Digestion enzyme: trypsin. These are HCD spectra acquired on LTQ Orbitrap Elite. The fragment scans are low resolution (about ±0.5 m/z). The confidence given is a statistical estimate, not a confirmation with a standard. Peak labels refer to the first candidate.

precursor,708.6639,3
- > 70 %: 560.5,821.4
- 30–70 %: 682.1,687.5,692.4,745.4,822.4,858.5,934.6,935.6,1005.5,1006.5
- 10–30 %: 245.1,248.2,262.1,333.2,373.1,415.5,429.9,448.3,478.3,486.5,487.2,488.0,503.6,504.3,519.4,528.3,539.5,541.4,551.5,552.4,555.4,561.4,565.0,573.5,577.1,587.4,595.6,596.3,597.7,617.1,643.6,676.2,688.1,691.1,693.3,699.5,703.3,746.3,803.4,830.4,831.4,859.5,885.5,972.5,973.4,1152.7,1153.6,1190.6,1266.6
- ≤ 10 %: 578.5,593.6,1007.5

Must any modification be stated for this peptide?
Yes, the peptide bears oxidation on M9.

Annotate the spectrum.
248.2 y2+ +TK, 448.3 y4+ +SL, 692.4 y6+ +DE, 821.4 y7+ +E, 934.6 y8+ +L, 1005.5 y9+ +A, 503.6 y9++, 1152.7 y10+ +M(ox), 577.1 y10++, 1266.6 y11+ +N, 745.4 b6+, 858.5 b7+ +I, 429.9 b7++, 972.5 b8+ +N, 560.5 b9++ +M(ox), 1190.6 b10+ +A, 803.4 y7-H2O+, 551.5 b9-H2O++, 373.1 b3+ or b6++, 693.3 y6+ 13C, 746.3 b6+ 13C, 822.4 y7+ 13C, 859.5 b7+ 13C, 935.6 y8+ 13C, 973.4 b8+ 13C, 1153.6 y10+ 13C

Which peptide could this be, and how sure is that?
TDRDEQINM(ox)ALEDESLTK [secure]

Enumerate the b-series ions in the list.
b6, b7, b8, b9 and b10.